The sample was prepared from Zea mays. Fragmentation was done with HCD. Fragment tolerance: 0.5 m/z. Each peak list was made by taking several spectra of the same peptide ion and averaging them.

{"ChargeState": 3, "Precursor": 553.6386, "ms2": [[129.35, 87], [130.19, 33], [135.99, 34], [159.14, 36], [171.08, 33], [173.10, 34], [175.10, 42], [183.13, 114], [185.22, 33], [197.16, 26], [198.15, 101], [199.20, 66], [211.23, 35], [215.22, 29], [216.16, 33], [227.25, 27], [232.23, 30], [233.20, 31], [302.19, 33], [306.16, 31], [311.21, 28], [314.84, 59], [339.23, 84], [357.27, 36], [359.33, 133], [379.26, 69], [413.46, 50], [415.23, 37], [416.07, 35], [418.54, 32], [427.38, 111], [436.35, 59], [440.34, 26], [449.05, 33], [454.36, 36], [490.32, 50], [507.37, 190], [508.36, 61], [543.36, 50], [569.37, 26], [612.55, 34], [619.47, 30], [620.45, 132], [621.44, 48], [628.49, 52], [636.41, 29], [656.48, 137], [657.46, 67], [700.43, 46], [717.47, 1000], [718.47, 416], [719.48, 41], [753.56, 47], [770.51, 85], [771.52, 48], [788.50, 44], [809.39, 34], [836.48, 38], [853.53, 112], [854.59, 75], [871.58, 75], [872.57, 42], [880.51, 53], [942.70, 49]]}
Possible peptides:
1. KLDWLNTAPLQFGR (confidence 99%)
Mods: none
Molecular formula: C77H119N21O20
Monoisotopic mass: 1657.8940 Da
Bond coverage: 10 of 13
Labelled peaks:
- y2, 232.23
- y3, 379.26
- y4, 507.37
- y5, 620.45
- y6, 717.47
- y6 2+, 359.33
- y7, 788.50
- b3, 357.27
- b4, 543.36
- b5, 656.48
- b6, 770.51
- b7, 871.58
- b8, 942.70
- y2-NH3, 215.22
- y4-NH3, 490.32
- b3-H2O, 339.23
- b7-H2O, 853.53
- b7-H2O 2+, 427.38
- Imm-W, 159.14
- y4 M+1, 508.36
- y5 M+1, 621.44
- b5 M+1, 657.46
- y6 M+1, 718.47
- b7-H2O M+1, 854.59